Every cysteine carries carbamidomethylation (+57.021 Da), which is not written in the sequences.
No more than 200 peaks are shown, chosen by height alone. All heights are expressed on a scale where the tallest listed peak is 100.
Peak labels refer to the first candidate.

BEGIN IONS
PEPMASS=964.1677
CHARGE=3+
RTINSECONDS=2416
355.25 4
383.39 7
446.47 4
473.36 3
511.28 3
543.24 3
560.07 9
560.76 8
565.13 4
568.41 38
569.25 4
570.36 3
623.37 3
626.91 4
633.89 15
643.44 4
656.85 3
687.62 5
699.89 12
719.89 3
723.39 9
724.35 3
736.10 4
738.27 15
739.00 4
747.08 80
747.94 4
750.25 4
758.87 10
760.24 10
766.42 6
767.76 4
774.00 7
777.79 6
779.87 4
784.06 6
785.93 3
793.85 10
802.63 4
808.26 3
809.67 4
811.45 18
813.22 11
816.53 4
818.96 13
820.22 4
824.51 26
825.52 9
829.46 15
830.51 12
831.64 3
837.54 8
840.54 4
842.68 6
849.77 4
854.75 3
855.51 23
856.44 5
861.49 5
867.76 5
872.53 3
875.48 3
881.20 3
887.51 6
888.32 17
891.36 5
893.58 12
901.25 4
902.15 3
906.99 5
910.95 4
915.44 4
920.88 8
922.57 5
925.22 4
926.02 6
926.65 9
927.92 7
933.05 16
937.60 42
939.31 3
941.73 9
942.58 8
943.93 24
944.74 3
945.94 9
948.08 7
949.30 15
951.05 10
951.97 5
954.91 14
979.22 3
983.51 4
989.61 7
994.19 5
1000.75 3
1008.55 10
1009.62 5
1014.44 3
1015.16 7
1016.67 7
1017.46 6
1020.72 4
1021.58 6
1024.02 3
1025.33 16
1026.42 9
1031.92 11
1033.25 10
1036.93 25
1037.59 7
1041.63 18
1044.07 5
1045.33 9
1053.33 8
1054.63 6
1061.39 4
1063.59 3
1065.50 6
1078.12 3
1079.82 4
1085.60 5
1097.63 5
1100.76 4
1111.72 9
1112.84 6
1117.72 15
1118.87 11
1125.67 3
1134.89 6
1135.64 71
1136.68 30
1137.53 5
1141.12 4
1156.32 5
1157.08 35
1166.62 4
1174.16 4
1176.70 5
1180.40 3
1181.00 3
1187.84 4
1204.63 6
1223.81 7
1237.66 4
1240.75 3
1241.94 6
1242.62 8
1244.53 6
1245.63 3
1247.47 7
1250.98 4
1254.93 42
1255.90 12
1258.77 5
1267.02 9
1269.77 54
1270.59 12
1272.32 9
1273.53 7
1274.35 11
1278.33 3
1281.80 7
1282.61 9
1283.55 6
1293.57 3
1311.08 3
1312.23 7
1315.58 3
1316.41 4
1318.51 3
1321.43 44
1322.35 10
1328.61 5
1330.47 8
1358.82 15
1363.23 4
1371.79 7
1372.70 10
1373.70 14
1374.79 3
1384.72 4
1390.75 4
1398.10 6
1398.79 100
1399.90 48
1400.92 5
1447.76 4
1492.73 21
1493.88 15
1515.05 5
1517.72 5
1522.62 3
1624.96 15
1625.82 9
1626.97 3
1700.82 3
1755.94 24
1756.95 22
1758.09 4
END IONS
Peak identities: 723.39 y(6), 824.51 y(7), 937.60 y(8), 1135.64 y(10), 568.41 y(10) 2+, 633.89 y(11) 2+, 1492.73 y(13), 747.08 y(13) 2+, 1031.92 y(18) 2+, 1254.93 y(22) 2+, 383.39 b(4), 643.44 b(6), 829.46 b(8), 1041.63 b(10), 1269.77 b(12), 1398.79 b(13), 699.89 b(13) 2+, 1624.96 b(15), 813.22 b(15) 2+, 1755.94 b(16), 1330.47 b(24) 2+, 1358.82 b(25) 2+, 1117.72 y(10)-H2O, 1025.33 b(19)-H2O 2+, 1157.08 b(21)-H2O 2+, 1321.43 b(24)-H2O 2+, 811.45 y(14) 2+ or b(8)-H2O, 724.35 y(6) isotope, 825.52 y(7) isotope, 1118.87 y(10)-H2O isotope, 1136.68 y(10) isotope, 1270.59 b(12) isotope, 1399.90 b(13) isotope, 1493.88 y(13) isotope, 1625.82 b(15) isotope, 1756.95 b(16) isotope
Likeliest peptide: LGLVPYGEIVDIEPEMPTLTYNTIGR [0.99]
Elemental formula: C131H208N30O41S
Monoisotopic mass: 2889.4834 Da
Bonds covered: 13 of 25
Precursor neutral mass: 2889.481 Da

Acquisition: Sample from Eubacterium limosum. Experimental condition: strain: ATCC 8486; material: cells; medium: defined medium with 50 mM proline betaine; treatment: growth substrate proline betaine. The peptides result from digestion with trypsin. Spectrometer: Orbitrap Fusion. Fragment masses are of low resolution, good to about 0.5 m/z.